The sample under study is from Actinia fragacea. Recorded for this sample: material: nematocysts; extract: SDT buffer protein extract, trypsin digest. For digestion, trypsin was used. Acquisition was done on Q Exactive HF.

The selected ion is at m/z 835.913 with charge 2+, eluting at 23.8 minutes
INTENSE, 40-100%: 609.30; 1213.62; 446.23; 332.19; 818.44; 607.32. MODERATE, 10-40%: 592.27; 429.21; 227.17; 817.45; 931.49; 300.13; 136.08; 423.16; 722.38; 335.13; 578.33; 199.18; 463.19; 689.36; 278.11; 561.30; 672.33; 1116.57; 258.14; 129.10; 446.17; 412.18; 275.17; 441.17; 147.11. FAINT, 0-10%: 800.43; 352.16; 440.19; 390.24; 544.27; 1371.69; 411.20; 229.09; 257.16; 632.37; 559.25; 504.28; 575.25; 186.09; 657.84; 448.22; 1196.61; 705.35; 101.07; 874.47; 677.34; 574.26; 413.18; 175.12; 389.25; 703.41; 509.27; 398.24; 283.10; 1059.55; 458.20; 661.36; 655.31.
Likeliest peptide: GGNAGTPGQGGNAGSVTLR
Assignment confidence: very strong, 99%
Modifications: none
Calculated mass: 1669.8132 Da
Matched intensity: 31%
Neutral mass: 1669.811 Da
Order taken from the database: G1-N3, G14-V16, T17-L18
Explained peaks:
y1	175.12
y3	389.25
y6	632.37
y7	703.41
y8	817.45
y9	874.47
y10	931.49
y11	1059.55
y12	1116.57
y13	1213.62
y13^2	607.32
y14^2	657.84
y15	1371.69
b3	229.09
b4	300.13
b6	458.20
y8-NH3	800.43
y13-NH3	1196.61
y15-H2O^2	677.34
b4-NH3	283.10
b6-H2O	440.19
b6-NH3	441.17
imm Q	101.07